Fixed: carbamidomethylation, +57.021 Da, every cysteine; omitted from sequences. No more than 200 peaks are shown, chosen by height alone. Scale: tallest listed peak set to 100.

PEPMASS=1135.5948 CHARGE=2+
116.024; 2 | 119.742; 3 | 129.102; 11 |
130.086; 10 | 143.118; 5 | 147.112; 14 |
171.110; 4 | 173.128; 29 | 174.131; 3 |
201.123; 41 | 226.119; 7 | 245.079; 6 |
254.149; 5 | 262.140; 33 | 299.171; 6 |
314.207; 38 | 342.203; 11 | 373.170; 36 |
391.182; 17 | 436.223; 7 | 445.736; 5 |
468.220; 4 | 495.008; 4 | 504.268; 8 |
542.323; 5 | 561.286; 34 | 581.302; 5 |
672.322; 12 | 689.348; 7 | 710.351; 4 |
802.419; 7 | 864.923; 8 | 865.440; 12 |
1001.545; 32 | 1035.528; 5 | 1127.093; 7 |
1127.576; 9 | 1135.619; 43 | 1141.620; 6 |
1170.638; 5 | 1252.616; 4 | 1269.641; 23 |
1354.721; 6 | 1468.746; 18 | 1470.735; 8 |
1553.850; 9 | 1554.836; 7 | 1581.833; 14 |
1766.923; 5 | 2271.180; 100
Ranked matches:
- SILLDMATRPAGQNLQGIEDK - 0.99
PTMs: none
Error: +0.6 ppm
Bonds covered: 12 of 20
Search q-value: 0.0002
Precursor neutral mass: 2269.175 Da
Order not fixed by the main ion series: S1-I2, L4-D5, M6-R9, P10-Q13
Ion assignments: y1 = 147.112, y2 = 262.140, y3 = 391.182, y4 = 504.268, y5 = 561.286, y6 = 689.348, y7 = 802.419, y12 = 1269.641, y19++ = 1035.528, b2 = 201.123, b3 = 314.207, b5 = 542.323, b9 = 1001.545, b13 = 1354.721, b14 = 1468.746, b15 = 1581.833, b17 = 1766.923, y1-H2O = 129.102, y1-NH3 = 130.086, y3-H2O = 373.170, y6-NH3 = 672.322, y12-NH3 = 1252.616, a2 = 173.128, a15 = 1553.850, prec-NH3++ = 1127.093, internal-PAG = 226.119, internal-ED = 245.079, internal-LQG = 299.171, internal-LLD = 342.203, internal-PAGQN = 468.220, internal-PAGQNL = 581.302, a2 iso1 = 174.131

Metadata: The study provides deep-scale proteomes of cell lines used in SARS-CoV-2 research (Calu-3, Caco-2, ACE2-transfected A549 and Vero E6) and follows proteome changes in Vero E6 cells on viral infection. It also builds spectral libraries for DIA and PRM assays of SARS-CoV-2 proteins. Proteins were digested with trypsin. Measurements were performed with Orbitrap Fusion Lumos as the instrument.